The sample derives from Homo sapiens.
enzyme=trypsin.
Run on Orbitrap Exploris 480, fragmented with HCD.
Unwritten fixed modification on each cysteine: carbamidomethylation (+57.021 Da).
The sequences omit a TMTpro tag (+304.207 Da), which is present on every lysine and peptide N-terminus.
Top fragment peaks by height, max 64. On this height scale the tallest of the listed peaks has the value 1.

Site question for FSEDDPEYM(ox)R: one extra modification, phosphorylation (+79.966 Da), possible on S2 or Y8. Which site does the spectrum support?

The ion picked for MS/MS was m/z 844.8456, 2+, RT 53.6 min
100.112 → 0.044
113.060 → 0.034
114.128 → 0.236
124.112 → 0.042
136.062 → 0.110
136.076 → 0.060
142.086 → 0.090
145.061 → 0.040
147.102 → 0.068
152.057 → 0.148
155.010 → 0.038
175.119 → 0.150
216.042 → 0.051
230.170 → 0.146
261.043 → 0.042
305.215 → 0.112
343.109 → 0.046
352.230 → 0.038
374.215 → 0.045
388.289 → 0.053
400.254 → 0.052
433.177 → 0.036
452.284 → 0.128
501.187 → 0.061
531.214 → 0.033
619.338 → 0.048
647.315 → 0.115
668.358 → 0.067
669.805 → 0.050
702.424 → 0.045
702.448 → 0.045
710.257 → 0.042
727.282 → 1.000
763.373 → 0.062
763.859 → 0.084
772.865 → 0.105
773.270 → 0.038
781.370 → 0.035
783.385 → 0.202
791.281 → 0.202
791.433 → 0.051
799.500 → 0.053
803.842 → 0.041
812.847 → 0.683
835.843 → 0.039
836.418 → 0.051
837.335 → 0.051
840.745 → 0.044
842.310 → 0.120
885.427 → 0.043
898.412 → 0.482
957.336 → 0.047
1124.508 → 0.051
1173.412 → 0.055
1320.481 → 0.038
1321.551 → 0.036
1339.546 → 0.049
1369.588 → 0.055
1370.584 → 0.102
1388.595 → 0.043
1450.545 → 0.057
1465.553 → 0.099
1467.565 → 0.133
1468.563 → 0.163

Supporting ion data: b4 at 783.385, y5 at 791.281 and b5 at 898.412. Fit: Y8, not S2. The modification is on Y8: FSEDDPEY(ph)M(ox)R.

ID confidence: confident, 99%
Assigned peaks: 175.119 = y1; 791.281 = y5; 452.284 = b1; 668.358 = b3; 783.385 = b4; 898.412 = b5; 1124.508 = b7; 501.187 = y3-CH4SO; 727.282 = y5-CH4SO; 773.270 = y5-H2O; 842.310 = y6-CH4SO; 957.336 = y7-CH4SO; 1173.412 = y9-CH4SO; 812.847 = parent-CH4SO^2+; 835.843 = parent-H2O^2+; 136.076 = imm Y; 216.042 = imm Y(ph); 305.215 = cleaved tag